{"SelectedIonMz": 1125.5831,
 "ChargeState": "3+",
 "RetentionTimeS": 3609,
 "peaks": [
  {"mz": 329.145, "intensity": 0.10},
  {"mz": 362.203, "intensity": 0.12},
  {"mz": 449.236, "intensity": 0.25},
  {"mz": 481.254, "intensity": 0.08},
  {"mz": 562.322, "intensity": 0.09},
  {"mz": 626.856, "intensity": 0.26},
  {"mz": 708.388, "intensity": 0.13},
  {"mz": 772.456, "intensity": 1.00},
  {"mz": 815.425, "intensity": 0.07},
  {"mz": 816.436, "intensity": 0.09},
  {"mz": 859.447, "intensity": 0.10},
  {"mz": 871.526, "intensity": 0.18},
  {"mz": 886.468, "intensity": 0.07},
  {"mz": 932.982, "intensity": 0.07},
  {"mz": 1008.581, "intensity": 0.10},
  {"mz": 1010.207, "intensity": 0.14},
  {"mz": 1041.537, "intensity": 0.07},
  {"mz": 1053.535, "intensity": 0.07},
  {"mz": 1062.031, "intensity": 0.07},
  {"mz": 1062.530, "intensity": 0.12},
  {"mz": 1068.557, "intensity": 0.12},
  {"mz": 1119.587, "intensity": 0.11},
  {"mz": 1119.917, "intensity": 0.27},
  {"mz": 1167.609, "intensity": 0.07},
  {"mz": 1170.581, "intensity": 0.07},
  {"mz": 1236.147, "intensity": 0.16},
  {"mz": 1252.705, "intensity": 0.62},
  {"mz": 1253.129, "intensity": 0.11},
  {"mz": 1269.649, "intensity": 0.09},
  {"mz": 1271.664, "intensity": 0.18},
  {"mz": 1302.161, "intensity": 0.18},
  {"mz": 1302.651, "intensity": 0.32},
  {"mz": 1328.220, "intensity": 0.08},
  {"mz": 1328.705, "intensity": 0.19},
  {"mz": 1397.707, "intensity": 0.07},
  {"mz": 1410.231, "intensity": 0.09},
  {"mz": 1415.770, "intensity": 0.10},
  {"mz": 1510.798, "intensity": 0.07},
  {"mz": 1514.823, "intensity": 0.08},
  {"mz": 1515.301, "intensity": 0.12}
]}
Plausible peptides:
1. ATSSPLYLAHEVQLFSSQYPFHVPLLSSQK, 99%
Monoisotopic mass: 3373.7347 Da
Mass error: -2.1 ppm
Share of listed intensity explained: 78%
Backbone bonds with an ion: 16 of 29
Measured neutral mass: 3373.727 Da
Residues the ladder does not order: A1-L8, S16-Q18, P20-F21, P24-L25, S28-K30
Assignments: b4-H2O at 329.145; y3 at 362.203; y4 at 449.236; internal PFHV at 481.254; y5 at 562.322; y11^2 at 626.856; y12^2 at 708.388; y7 at 772.456; b8-H2O at 815.425; y15^2 at 859.447; y8 at 871.526; b9-H2O at 886.468; y16^2 at 932.982; y9 at 1008.581; b10 at 1041.537; b19^2 at 1062.031; b19^2 13C at 1062.530; parent-H2O^3 at 1119.587; parent-NH3^3 at 1119.917; y20^2 at 1167.609; b11 at 1170.581; y21^2 at 1236.147; y11 at 1252.705; b12 at 1269.649; y22^2 at 1271.664; b23^2 at 1302.161; b13 at 1397.707; y12 at 1415.770; b14 at 1510.798

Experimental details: The biological material was derived from Homo sapiens. Protease for the digest: trypsin. Acquired with HCD fragmentation.